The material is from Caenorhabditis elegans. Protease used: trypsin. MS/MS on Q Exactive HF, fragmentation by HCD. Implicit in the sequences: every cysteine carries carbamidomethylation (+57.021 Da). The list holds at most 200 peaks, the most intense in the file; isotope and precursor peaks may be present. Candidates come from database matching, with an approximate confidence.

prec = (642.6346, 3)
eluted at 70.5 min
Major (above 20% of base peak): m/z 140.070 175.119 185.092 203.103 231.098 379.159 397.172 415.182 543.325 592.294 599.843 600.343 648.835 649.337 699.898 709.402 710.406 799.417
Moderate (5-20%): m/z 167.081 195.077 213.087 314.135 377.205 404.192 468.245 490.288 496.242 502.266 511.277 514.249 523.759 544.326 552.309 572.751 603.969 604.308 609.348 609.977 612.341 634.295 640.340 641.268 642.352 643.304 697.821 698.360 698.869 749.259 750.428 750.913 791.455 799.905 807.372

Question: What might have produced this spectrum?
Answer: ETTTVIHRT(+79.97)PS(+79.97)PTGLR
How sure: very strong

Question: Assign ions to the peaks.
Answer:
y1	175.12
y5	543.33
y7	807.37
y7^2	404.19
y9^2	572.75
y11^2	697.82
b2	231.10
y6-H3PO4	612.34
y7-H3PO4	709.40
y9-H3PO4^2	523.76
y10-H3PO4^2	592.29
y11-H3PO4^2	648.84
y12-H3PO4^2	698.36
y14-H3PO4^2	799.42
b2-H2O	213.09
b3-H2O	314.14
b4-H2O	415.18
b5-H2O	514.25
b9-H3PO4^2	511.28
a2	203.10
p-H3PO4^3	609.98
y5 isotope	544.33
y11-H3PO4^2 isotope	649.34
y7-H3PO4 isotope	710.41